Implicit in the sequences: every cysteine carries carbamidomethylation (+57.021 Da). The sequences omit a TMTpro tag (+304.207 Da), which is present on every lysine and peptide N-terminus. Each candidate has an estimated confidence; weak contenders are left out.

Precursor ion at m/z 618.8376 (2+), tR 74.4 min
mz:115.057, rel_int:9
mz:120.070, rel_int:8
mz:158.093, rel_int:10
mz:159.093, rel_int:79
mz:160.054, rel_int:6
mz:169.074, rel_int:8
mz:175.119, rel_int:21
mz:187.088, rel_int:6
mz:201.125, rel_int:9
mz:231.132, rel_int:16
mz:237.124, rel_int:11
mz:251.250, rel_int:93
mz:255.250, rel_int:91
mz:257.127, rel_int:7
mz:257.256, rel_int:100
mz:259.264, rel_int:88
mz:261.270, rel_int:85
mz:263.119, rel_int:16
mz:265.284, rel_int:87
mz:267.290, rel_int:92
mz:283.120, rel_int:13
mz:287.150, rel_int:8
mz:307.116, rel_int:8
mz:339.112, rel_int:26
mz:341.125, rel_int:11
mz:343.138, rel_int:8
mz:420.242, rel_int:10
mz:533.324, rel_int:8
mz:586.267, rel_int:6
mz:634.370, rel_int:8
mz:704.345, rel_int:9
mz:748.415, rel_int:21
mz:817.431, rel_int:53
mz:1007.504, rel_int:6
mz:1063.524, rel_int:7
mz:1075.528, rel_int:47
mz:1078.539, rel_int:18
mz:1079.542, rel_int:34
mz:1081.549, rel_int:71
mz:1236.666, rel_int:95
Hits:
1. DITNWQR - 98%
Chemical formula: C48[13C]7H86N14[15N]2O16 | Theoretical neutral mass: 1235.6583 Da | Error: +1.9 ppm | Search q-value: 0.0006
Ions assigned: 158.093: y1-NH3, 159.093: immonium W, 175.119: y1, 420.242: b1, 533.324: b2, 586.267: y4-NH3, 634.370: b3, 704.345: y5, 748.415: b4, 817.431: y6, 1236.666: p

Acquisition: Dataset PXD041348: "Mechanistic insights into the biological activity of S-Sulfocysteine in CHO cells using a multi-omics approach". Sample origin: Cricetulus griseus. Recorded for this sample: run type: fraction series; strain: CHO-K1 GS; material: cells; extract: tryptic peptides, high pH reversed-phase fraction; fraction: fraction 3. Proteins were cut into peptides with trypsin. Instrument: timsTOF Pro.